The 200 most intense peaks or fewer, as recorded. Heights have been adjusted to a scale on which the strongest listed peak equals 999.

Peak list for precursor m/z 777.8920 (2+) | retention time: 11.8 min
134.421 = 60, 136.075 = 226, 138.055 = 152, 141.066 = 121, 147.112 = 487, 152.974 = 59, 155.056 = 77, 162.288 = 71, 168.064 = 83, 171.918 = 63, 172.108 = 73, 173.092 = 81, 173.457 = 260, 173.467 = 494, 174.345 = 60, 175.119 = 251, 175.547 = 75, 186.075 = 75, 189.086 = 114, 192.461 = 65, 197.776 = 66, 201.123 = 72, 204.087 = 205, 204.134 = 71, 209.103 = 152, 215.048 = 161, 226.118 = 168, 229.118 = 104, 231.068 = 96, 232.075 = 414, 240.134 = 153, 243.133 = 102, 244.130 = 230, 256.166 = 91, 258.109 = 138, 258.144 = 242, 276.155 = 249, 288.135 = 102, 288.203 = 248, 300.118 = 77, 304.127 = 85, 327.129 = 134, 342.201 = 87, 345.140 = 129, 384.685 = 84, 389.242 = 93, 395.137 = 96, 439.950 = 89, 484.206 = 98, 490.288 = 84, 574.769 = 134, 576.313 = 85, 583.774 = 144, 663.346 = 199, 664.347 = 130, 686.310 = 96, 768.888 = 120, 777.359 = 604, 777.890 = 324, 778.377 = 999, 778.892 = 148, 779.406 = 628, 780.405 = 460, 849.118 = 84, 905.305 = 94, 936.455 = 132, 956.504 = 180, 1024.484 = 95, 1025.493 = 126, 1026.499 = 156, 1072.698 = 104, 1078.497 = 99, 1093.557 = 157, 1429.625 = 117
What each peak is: 147.112 y1 +K, 276.155 y2 +E, 389.242 y3 +L, 490.288 y4 +T, 956.504 y8, 1093.557 y9 +H, 189.086 b2 +ST, 686.310 b7, 936.455 b9 +HL, 583.774 b11^2 +ET, 258.144 y2-H2O, 258.109 b3-H2O, 345.140 b4-H2O, 574.769 b11-H2O^2, 768.888 prec-H2O^2, 777.890 prec^2
Best hit: STSSVHSHLETLEK
Match confidence: secure
Mods: none
Formula: C65H107N19O25
Cleavages seen: 9 of 13
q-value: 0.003
Measured neutral mass: 1553.769 Da

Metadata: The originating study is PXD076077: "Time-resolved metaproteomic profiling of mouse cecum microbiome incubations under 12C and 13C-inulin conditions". Proteins were proteolysed with trypsin. Acquired on Orbitrap Fusion with HCD.